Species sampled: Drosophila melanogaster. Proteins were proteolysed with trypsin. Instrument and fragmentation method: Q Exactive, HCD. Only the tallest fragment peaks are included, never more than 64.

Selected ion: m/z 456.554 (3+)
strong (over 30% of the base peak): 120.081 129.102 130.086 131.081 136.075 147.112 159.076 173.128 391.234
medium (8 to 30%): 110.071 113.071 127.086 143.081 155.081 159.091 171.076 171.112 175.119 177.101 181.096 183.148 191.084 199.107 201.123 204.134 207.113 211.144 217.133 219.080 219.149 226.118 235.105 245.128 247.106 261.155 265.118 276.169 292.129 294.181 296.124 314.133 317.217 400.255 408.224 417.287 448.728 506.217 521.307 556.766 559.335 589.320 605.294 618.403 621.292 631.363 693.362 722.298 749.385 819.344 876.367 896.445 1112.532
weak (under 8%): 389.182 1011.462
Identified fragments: y1 147.11 | y2 294.18 | y3 391.23 | y5 621.29 | y6 749.39 | y7 896.45 | y7^2 448.73 | y8 1011.46 | y9 1112.53 | y9^2 556.77 | y10^2 605.29 | b2 159.08 | y1-H2O 129.10 | y1-NH3 130.09 | y2-H2O 276.17 | a2 131.08 | internal-PTD-H2O 296.12 | internal-PTD 314.13 | imm. F 120.08
Rank 1: TGPTDFKDDPFK - high, 99%
Calculated mass: 1366.6405 Da
Explained intensity: 48%
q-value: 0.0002
Source protein: Epidermal growth factor receptor pathway substrate clone 15, isoform A (Eps-15, Q9W111)
Position in protein: 975-986
Precursor neutral mass: 1366.640 Da